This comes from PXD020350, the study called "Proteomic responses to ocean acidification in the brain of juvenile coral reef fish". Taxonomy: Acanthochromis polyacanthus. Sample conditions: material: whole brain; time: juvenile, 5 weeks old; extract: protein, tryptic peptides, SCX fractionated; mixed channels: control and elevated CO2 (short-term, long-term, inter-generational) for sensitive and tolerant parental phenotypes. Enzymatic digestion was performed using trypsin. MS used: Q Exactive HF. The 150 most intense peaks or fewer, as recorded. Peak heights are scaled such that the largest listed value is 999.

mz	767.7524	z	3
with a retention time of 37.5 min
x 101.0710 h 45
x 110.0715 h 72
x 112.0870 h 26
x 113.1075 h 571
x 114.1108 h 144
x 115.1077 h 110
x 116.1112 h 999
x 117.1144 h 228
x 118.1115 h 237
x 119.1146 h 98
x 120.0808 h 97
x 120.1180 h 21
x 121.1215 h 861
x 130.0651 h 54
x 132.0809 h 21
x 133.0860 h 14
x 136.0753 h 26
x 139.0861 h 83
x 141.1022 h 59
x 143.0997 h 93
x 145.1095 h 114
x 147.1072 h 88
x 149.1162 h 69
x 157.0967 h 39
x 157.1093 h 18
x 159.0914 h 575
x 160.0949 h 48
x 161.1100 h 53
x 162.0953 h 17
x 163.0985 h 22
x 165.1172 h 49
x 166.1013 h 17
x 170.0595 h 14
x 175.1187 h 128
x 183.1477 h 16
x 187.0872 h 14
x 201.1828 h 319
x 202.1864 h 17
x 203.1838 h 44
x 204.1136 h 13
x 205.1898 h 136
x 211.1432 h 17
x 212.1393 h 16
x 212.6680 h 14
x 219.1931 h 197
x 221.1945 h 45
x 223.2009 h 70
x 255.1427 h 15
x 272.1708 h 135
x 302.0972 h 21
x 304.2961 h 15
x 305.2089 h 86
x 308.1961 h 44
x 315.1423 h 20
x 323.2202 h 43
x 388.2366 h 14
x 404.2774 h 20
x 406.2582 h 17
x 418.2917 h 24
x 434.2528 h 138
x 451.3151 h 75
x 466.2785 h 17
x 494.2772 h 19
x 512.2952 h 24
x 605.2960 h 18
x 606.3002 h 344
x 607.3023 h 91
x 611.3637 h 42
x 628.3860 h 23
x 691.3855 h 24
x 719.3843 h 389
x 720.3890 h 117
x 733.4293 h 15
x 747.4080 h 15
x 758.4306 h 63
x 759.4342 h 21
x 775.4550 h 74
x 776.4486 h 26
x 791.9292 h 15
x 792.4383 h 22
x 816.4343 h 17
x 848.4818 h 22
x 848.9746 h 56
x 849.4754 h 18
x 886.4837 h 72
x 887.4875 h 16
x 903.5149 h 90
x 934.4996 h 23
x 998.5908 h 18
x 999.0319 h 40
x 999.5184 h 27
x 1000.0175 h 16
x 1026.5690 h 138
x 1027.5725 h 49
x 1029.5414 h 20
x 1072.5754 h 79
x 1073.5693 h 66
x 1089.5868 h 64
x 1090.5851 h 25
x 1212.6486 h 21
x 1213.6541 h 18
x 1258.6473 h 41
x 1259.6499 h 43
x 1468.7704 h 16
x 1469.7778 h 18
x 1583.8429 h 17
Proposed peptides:
#1 (itraq8)-EGDLPPLWWQFVTRPR	0.99
PTMs: an iTRAQ 8-plex tag on the N-terminus
Theoretical neutral mass: 2300.2373 Da
Source protein: NADH dehydrogenase [ubiquinone] 1 beta subcomplex subunit 9 (A0A3Q1GBZ3)
Residues: 156-171
Species: Acanthochromis polyacanthus
Precursor neutral mass: 2300.235 Da
Order not shown by the fragments: G2-D3, P6-L7, V12-R14
Matched peaks: imm(Q) = 101.0710, imm(R-NH3) = 112.0870, reporter ion = 113.1075, reporter ion = 114.1108, reporter ion = 115.1077, reporter ion = 116.1112, reporter ion = 117.1144, reporter ion = 118.1115, reporter ion = 119.1146, reporter ion = 120.1180, reporter ion = 121.1215, y1-H2O = 157.1093, imm(W) = 159.0914, imm(W) iso1 = 160.0949, y1 = 175.1187, internal-LP-CO = 183.1477, internal-LP = 211.1432, y2-NH3 = 255.1427, y2 = 272.1708, cleaved tag = 305.2089, internal-LPP = 308.1961, internal-WQ = 315.1423, y6++ = 388.2366, a1 = 406.2582, b1 = 434.2528, internal-PPLW = 494.2772, y4-NH3 = 512.2952, b3 = 606.3002, b3 iso1 = 607.3023, y5-NH3 = 611.3637, y5 = 628.3860, a4 = 691.3855, b4 = 719.3843, b4 iso1 = 720.3890, y6-NH3 = 758.4306, y6-NH3 iso1 = 759.4342, y6 = 775.4550, y12++ = 791.9292, b5 = 816.4343, y13++ = 848.4818, y7-NH3 = 886.4837, y7-NH3 iso1 = 887.4875, y7 = 903.5149, y15++ = 934.4996, b7 = 1026.5690, b7 iso1 = 1027.5725, y8-NH3 = 1072.5754, y8-NH3 iso1 = 1073.5693, y8 = 1089.5868, y8 iso1 = 1090.5851, b8 = 1212.6486, b8 iso1 = 1213.6541, y9-NH3 = 1258.6473, y9-NH3 iso1 = 1259.6499, y11-NH3 = 1468.7704, y11-NH3 iso1 = 1469.7778